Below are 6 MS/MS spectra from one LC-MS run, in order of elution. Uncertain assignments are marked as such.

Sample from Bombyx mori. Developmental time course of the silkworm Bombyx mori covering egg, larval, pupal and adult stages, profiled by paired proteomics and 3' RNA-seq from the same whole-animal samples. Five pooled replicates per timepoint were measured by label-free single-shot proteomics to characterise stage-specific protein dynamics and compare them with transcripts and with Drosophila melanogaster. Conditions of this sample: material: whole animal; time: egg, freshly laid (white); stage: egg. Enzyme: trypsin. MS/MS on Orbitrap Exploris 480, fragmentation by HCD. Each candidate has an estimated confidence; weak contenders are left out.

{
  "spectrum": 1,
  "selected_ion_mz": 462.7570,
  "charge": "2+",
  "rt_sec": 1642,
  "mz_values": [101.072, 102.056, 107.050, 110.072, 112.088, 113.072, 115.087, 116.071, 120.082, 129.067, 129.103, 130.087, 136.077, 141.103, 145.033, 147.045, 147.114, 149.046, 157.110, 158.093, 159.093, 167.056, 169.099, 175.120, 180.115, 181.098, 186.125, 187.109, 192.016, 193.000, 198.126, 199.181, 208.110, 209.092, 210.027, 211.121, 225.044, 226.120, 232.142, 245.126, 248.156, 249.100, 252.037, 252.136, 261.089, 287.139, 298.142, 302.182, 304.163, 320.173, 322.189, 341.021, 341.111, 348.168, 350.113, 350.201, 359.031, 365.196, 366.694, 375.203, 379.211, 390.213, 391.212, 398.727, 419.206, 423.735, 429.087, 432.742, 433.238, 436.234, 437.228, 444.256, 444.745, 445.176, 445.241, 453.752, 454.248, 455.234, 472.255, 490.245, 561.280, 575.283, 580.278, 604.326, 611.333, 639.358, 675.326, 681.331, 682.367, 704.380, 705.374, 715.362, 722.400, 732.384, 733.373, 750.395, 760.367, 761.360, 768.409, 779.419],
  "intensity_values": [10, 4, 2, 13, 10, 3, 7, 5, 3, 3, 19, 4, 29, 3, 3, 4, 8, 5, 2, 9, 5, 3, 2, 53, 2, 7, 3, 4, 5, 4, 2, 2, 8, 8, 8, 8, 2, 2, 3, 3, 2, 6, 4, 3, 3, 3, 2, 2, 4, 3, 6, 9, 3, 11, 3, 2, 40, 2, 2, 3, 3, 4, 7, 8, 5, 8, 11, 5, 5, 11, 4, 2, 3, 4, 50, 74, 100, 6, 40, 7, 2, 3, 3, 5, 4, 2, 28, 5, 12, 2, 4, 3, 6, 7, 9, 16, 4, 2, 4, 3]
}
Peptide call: QPARPAER - high, 99%
Explained peaks:
y1	175.120
y2	304.163
y3	375.203
y4	472.255
y6++	350.201
y7++	398.727
b2	226.120
b7	750.395
y1-H2O	157.110
y1-NH3	158.093
y2-NH3	287.139
y5-NH3	611.333
y6-NH3	682.367
y7-NH3	779.419
y7-NH3++	390.213
b2-H2O	208.110
b2-NH3	209.092
b4-NH3	436.234
b6-NH3	604.326
b7-H2O	732.384
b7-NH3	733.373
b7-H2O++	366.694
a1	101.072
a2	198.126
a7	722.400
precursor-H2O++	453.752
precursor-NH3++	454.248
internal-PA-CO	141.103
internal-PA	169.099
internal-PAE	298.142
E immonium	102.056
R-NH3 immonium	112.088

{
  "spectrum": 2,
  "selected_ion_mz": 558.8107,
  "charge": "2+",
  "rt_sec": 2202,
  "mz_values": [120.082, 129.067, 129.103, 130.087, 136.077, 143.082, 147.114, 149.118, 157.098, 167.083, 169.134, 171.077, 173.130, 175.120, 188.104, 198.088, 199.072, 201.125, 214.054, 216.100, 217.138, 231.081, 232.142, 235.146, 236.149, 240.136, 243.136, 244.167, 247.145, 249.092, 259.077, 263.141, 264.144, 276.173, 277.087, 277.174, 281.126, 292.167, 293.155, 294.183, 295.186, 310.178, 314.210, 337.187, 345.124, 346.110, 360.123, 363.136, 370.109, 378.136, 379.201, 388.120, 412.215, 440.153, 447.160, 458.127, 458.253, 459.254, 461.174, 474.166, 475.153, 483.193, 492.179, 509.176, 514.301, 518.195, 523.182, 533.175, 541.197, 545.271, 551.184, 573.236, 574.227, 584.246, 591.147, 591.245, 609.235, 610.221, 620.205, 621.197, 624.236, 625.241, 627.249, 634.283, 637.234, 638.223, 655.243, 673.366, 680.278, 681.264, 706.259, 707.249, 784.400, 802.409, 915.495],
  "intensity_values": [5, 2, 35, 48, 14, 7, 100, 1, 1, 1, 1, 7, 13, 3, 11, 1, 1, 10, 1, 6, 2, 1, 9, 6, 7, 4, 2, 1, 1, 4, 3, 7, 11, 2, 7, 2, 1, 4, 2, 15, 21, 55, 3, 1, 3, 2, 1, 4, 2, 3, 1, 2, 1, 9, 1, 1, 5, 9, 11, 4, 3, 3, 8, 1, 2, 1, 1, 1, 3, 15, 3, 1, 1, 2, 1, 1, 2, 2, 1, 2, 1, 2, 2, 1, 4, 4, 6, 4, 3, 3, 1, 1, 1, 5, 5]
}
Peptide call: SILEKPTDGR via the M+1 peak - medium, 75%
Explained peaks:
y1	175.120
y2	232.142
y5	545.271
y6	673.366
y6++	337.187
y7	802.409
y8	915.495
y8++	458.253
b2	201.125
b3	314.210
y7-H2O	784.400
b5-H2O++	277.174
a2	173.130

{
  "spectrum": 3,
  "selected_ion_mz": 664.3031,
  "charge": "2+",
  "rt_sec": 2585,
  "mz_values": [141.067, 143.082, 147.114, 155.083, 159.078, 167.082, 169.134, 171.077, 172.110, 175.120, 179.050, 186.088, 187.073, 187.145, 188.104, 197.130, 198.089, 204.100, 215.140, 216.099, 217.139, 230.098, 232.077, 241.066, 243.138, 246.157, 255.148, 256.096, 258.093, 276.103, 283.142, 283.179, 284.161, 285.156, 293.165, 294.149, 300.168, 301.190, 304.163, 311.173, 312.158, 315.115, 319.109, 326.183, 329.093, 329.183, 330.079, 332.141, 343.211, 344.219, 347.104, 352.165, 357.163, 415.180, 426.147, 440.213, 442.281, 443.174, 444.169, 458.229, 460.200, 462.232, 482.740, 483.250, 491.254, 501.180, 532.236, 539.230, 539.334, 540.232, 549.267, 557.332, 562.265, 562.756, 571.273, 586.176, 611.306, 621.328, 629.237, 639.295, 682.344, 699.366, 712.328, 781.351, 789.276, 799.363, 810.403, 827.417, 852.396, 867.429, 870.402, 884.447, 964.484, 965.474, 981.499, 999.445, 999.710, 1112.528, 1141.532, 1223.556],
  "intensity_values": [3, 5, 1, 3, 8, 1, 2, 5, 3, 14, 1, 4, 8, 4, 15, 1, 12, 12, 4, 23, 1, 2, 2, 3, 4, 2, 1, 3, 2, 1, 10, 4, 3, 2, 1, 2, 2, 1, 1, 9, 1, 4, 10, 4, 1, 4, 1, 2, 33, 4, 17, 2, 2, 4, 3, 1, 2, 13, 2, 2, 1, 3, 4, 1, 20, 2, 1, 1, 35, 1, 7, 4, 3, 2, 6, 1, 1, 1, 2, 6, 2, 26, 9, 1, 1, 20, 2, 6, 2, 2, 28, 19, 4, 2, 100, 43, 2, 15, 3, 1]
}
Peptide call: N[Deamidated]AC[Carbamidomethyl]PGQC[Carbamidomethyl]PVPAR - high, 98%
Explained peaks:
y1	175.120
y2	246.157
y3	343.211
y4	442.281
y5	539.334
y6	699.366
y8	884.447
y9	981.499
y9++	491.254
y10	1141.532
y10++	571.273
b2	187.073
b3	347.104
b5	501.180
b6	629.237
b7	789.276
y3-NH3	326.183
y6-NH3	682.344
y7-NH3	810.403
y9-NH3++	482.740
y10-NH3++	562.756
b3-H2O	329.093
b3-NH3	330.079
b4-H2O	426.147
a2	159.078
a3	319.109
internal-PG	155.083
internal-PV-CO	169.134
internal-GQ	186.088
internal-PV	197.130
internal-C[Carbamidomethyl]P-CO	230.098
internal-AC[Carbamidomethyl]	232.077
internal-C[Carbamidomethyl]P	258.093
internal-PGQ	283.142
internal-C[Carbamidomethyl]PG	315.115
internal-C[Carbamidomethyl]PV	357.163
internal-C[Carbamidomethyl]PGQ	443.174
internal-PGQC[Carbamidomethyl]PV	639.295

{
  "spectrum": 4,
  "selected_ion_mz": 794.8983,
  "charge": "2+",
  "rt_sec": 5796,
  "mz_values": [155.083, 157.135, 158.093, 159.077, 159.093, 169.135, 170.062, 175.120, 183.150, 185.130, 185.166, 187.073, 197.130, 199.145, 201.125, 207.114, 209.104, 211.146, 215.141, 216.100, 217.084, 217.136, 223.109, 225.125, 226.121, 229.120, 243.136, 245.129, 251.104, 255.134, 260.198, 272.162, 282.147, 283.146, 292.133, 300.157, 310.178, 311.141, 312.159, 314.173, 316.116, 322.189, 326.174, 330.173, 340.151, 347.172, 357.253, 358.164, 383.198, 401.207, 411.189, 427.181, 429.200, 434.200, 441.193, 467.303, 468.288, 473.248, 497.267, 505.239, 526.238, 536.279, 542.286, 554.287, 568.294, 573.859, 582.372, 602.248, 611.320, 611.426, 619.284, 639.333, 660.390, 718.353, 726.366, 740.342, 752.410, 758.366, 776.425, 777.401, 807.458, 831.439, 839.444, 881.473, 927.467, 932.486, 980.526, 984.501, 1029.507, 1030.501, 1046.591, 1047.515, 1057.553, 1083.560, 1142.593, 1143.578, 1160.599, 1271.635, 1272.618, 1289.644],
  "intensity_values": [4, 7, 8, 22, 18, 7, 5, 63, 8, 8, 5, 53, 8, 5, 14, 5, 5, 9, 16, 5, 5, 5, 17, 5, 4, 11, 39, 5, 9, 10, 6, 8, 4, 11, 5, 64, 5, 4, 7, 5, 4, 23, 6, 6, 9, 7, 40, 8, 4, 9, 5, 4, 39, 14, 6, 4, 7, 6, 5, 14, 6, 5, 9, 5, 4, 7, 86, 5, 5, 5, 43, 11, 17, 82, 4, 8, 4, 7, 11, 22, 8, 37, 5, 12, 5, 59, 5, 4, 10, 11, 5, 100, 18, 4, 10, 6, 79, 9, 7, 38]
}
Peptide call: DALELDTIVNASGDR - high, 99%
Explained peaks:
y1	175.120
y3	347.172
y4	434.200
y5	505.239
y6	619.284
y7	718.353
y8	831.439
y9	932.486
y10	1047.515
y11	1160.599
y12	1289.644
b2	187.073
b3	300.157
b4	429.200
b5	542.286
b7	758.366
y1-NH3	158.093
y10-H2O	1029.507
y11-H2O	1142.593
y11-NH3	1143.578
y12-H2O	1271.635
y12-NH3	1272.618
b3-H2O	282.147
b4-H2O	411.189
a2	159.077
a3	272.162
a4	401.207
internal-AL-CO	157.135
internal-AL	185.130
internal-TI-H2O	197.130
internal-LD-CO	201.125
internal-TI	215.141
internal-ASG	216.100
internal-DT	217.084
internal-LE-H2O	225.125
internal-LD	229.120
internal-LE	243.136
internal-ALE	314.173
internal-ELD-H2O	340.151
internal-ELD	358.164
y10-H2O 13C	1030.501

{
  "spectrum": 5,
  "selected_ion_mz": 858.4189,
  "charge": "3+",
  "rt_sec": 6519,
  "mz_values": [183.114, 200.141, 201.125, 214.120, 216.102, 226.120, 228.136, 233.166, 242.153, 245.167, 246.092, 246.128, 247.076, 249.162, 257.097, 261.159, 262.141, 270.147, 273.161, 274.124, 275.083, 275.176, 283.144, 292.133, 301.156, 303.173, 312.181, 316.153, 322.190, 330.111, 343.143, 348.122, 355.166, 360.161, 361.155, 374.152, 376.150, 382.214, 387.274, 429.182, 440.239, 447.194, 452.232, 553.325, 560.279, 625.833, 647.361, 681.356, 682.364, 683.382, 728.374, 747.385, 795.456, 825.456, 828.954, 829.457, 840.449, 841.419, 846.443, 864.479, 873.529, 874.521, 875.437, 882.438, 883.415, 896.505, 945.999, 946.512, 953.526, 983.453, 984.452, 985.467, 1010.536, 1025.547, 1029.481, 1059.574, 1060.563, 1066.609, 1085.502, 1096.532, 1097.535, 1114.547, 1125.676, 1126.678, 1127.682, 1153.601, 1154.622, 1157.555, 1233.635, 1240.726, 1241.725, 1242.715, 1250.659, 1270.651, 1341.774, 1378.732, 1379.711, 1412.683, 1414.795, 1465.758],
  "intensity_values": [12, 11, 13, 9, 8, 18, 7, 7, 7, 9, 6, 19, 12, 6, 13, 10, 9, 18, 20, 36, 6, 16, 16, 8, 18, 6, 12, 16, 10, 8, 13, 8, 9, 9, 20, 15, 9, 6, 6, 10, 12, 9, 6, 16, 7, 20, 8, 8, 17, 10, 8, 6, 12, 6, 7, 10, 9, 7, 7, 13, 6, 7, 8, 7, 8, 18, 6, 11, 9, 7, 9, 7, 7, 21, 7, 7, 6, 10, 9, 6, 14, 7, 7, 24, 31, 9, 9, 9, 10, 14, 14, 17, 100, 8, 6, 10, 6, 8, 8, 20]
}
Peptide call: LC[Carbamidomethyl]SWSLDMLSQPQETLELQHR via the M+2 peak - fairly high, 95%
Explained peaks:
y2	312.181
y3	440.239
y4	553.325
y5	682.364
y6	795.456
y7	896.505
y8	1025.547
y9	1153.601
y10	1250.659
y10++	625.833
y11	1378.732
y12	1465.758
b2	274.124
b3	361.155
y10-NH3	1233.635
y11-NH3++	681.356
y14-H2O++	846.443
y18-NH3++	1097.535
b3-H2O	343.143
a2	246.128
internal-SLD	316.153
internal-PQE	355.166
internal-LDM	360.161
internal-SLDM	447.194

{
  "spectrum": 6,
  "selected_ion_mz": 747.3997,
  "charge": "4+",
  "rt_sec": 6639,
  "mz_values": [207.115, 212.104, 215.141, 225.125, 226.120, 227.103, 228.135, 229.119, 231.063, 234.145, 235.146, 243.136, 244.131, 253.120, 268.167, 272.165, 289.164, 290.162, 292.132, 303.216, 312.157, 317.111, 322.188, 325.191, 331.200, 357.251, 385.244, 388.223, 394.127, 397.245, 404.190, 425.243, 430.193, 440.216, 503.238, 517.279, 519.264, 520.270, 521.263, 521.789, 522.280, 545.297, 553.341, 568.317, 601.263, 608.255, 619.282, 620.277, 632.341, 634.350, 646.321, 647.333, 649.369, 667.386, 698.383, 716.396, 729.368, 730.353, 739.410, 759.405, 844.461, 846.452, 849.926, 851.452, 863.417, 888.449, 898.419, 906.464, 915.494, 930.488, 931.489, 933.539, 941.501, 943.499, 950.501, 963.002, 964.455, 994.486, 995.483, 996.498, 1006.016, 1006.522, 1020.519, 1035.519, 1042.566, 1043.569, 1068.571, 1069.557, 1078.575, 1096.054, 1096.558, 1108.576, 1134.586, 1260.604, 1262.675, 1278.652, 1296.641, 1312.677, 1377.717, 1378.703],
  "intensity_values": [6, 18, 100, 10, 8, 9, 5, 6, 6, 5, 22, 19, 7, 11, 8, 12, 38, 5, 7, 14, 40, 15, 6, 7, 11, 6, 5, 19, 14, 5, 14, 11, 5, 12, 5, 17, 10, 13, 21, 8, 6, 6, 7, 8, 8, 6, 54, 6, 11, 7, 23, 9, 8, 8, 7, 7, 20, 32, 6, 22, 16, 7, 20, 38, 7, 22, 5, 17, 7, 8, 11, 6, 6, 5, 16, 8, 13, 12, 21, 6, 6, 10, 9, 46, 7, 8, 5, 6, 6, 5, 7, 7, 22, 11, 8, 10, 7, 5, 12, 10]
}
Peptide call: ELPVDLKYQPTPNIDKVFEIEIDGGR via the M+1 peak - high, 98%
Explained peaks:
y3	289.164
y4	404.190
y5	517.279
y6	646.321
y7	759.405
y8	888.449
y9	1035.519
y10	1134.586
y11	1262.675
y12	1377.717
y15++	851.452
y17++	950.501
y19++	1096.054
b2	243.136
y18-NH3++	1006.016
b2-H2O	225.125
b8-NH3	941.501
b9-H2O	1068.571
b9-NH3	1069.557
a2	215.141
internal-PVD	312.157
internal-PNI	325.191
internal-LPVD	425.243
internal-PNID	440.216
internal-PVDLK	553.341
internal-PNIDK	568.317
internal-PNIDKV	667.386
y18-NH3++ 13C	1006.522
y19++ 13C	1096.558